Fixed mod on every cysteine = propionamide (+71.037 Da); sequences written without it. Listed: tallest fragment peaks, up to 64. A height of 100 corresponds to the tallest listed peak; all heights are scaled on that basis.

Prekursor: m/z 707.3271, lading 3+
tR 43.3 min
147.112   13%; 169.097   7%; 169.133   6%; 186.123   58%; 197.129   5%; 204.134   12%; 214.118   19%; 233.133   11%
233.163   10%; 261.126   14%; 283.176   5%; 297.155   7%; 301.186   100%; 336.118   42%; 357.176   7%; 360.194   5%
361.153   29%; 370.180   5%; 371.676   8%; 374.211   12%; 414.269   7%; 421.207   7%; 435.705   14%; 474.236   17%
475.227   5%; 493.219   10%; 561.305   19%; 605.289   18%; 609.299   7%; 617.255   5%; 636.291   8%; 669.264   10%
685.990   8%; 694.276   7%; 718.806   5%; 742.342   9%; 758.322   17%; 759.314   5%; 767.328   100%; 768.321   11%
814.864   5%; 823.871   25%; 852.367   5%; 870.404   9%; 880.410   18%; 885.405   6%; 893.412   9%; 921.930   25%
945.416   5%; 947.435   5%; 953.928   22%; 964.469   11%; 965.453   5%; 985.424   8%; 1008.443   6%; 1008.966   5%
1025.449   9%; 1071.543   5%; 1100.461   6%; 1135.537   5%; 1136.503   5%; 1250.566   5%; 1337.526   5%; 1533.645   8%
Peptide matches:
- NVM(ox)LLPVGSADDGAHSQNEK with a sodium ion in place of a proton (+21.982 Da) (unlocalised) (90%)
Organism: Bos taurus; Neutral mass: 2118.959 Da
Ion assignments:
  147.11 y1
  169.13 int. PV-CO
  186.12 a2
  197.13 int. PV
  214.12 b2
  233.13 int. M(ox)L-CO
  261.13 int. M(ox)L
  297.16 b3-CH4SO
  360.19 int. VM(ox)L
  361.15 b3
  371.68 y6++
  374.21 int. M(ox)LL
  435.71 y8++
  474.24 b4
  493.22 y9++
  605.29 y5
  636.29 y18+++
  669.26 y13++
  685.99 parent-CH4SO+++
  718.81 y14++
  742.34 y6
  758.32 y15-H2O++
  767.33 y15++
  814.86 y16-H2O++
  823.87 y16++
  870.40 y8
  880.41 y17++
  921.93 y18-CH4SO++
  945.42 y18-NH3++
  953.93 y18++
  985.42 y9
  1071.54 b11-CH4SO
  1135.54 b11
  1250.57 b12
  1337.53 y13
  1533.65 y15

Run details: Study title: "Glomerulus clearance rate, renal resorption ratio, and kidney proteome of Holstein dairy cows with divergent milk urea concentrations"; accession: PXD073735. Species: Bos taurus. Sample conditions: strain: German Holstein; material: kidney cortex and medulla; medium: total mixed ration, 15% crude protein. Peptides were produced with trypsin as the protease. The instrument used was Q Exactive HF.